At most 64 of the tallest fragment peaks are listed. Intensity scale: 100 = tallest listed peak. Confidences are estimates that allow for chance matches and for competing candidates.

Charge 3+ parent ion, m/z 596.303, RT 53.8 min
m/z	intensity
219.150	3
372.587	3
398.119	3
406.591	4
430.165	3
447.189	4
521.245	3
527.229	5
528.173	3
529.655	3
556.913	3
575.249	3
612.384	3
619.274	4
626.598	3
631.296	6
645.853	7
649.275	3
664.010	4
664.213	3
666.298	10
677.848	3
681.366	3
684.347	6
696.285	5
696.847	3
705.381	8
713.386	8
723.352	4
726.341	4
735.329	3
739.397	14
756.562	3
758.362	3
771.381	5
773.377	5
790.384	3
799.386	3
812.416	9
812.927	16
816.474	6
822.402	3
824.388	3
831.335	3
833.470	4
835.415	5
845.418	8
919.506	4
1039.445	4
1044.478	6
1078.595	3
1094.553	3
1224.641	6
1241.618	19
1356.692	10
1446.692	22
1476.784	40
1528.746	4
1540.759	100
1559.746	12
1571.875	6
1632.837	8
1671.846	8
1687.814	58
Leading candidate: VFDAIM[+15.9949]NFKKEETAK
Reliability: secure, 98%
Theoretical neutral mass: 1785.8971 Da
Matched intensity: 41%
Bond coverage: 7 of 14
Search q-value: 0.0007
Protein match: Elongation factor 2 (EEF2, P13639)
Measured neutral mass: 1785.887 Da
Residues the ladder does not order: M6-F8, K10-K15
Peak identities: 705.38 -> y6, 833.47 -> y7, 1241.62 -> y10, 677.85 -> y11 2+, 713.39 -> y12 2+, 1540.76 -> y13, 1687.81 -> y14, 645.85 -> y11-CH4SO 2+, 835.42 -> y14-H2O 2+, 726.34 -> b12-NH3 2+, 219.15 -> a2, 447.19 -> internal DAIM[+15.9949]

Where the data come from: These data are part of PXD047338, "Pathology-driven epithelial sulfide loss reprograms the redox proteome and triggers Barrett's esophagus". The biological material was derived from Homo sapiens. Recorded for this sample: material: esophageal biopsy. The proteins had been digested by trypsin. Instrument = timsTOF Pro 2.